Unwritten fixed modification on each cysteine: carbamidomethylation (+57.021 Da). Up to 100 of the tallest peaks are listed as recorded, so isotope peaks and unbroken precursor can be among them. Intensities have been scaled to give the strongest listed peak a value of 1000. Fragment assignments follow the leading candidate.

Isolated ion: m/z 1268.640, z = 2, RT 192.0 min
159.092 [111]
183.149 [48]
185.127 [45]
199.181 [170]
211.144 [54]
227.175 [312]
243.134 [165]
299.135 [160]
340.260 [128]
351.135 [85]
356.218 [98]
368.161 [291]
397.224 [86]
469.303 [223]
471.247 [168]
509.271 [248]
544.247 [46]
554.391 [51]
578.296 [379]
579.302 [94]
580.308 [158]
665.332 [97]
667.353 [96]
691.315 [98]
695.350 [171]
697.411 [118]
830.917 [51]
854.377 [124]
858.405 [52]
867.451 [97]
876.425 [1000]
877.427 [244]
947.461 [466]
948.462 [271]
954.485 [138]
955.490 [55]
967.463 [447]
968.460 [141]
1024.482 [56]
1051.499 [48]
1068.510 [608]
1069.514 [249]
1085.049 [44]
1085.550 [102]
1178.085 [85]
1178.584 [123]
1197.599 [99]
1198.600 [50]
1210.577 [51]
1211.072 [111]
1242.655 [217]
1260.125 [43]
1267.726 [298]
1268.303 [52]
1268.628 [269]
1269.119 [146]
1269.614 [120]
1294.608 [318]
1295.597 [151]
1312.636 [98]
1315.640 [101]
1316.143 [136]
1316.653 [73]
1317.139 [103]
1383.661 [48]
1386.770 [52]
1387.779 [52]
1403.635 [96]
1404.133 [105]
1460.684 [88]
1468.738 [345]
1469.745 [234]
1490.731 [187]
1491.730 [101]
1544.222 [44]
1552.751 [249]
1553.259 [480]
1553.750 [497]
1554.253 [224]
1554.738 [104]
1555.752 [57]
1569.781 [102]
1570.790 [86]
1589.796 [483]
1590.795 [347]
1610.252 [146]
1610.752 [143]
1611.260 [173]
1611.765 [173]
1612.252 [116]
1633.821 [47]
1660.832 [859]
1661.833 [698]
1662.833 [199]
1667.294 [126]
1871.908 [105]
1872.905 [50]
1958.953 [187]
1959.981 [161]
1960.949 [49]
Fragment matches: 368.161: y2 +WY; 578.296: y4 +PI; 665.332: y5 +S; 876.425: y7 +PN; 947.461: y8 +A; 1242.655: y11 +PVV; 1468.738: y13 +PE; 1569.781: y14 +T; 544.247: b5; 691.315: b6 +F; 854.377: b7 +Y; 967.463: b8 +L; 1068.510: b9 +T; 1294.608: b11 +PE; 1490.731: b13 +PV; 1589.796: b14 +V; 1660.832: b15 +A; 830.917: b15²⁺; 1871.908: b17 +PN; 1958.953: b18 +S; 1085.049: b20²⁺ +PI; 1178.085: b21²⁺ +W; 858.405: y7-H2O; 1552.751: y14-NH3; 1260.125: parent-NH3²⁺; 1268.628: parent²⁺; 183.149: int. PI-CO; 211.144: int. PI; 299.135: int. PNS; 397.224: int. PIW; 509.271: int. PNSPI; 695.350: int. PNSPIW; 159.092: W immonium; 579.302: y4 13C; 877.427: y7 13C; 948.462: y8 13C; 968.460: b8 13C; 1069.514: b9 13C; 1085.550: b20²⁺ 13C; 1178.584: b21²⁺ 13C; 1269.119: parent²⁺ 13C; 1269.614: parent²⁺ 13C2; 1469.745: y13 13C; 1491.730: b13 13C; 1570.790: y14 13C; 1590.795: b14 13C; 1661.833: b15 13C; 1662.833: b15 13C2; 1872.905: b17 13C
Peptide call: GRNDTFYLTPEPVVAPNSPIWY, probability 0.90
Modified residues: none | Molecular formula: C119H170N28O34 | Calculated monoisotopic mass: 2535.2434 Da | Source protein: Transcriptional regulator QRICH1 (QRICH1, Q2TAL8) | Residues: 719-740 | Taxon: Homo sapiens | Measured neutral mass: 2535.265 Da | Stretches of unproven order: G1-T5, P10-E11, P12-V13, P16-N17, P19-I20

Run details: The sample analysed here came from Homo sapiens. Conditions of this sample: material: cells; strain: 143B.TK- and its rho0 derivative (mixed); method: SILAC labelling, Q Exactive; silac mix: rho0 cells versus parental 143B.TK- cells. How were the ions fragmented? By HCD.